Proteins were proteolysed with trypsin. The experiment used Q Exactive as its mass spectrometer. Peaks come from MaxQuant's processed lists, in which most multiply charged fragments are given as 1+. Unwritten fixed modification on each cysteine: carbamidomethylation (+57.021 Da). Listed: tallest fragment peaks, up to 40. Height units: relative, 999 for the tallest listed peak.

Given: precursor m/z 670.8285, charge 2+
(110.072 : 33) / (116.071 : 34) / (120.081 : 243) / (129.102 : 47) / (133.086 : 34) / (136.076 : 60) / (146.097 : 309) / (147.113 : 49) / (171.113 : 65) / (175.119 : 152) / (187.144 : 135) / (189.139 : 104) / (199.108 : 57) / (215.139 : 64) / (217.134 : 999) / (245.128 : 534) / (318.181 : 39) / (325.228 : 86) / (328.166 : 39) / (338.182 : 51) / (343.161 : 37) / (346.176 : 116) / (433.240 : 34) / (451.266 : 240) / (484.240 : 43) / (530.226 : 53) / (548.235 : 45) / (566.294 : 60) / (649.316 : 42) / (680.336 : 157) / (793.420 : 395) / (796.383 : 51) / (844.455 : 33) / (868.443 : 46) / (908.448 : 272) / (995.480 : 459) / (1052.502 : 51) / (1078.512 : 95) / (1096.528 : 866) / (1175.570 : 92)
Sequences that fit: {"[+26.0157]-FATSDLNDLYR": 0.60}
Observed mass: 1339.642 Da
Fragment matches: 175.119 y1 | 338.182 y2 | 451.266 y3 | 566.294 y4 | 680.336 y5 | 793.420 y6 | 908.448 y7 | 995.480 y8 | 1096.528 y9 | 245.128 b2 | 346.176 b3 | 548.235 b5 | 1078.512 y9-H2O | 328.166 b3-H2O | 530.226 b5-H2O | 146.097 a1 | 217.134 a2 | 318.181 a3 | 343.161 internal DLN | 120.081 Imm-F | 136.076 Imm-Y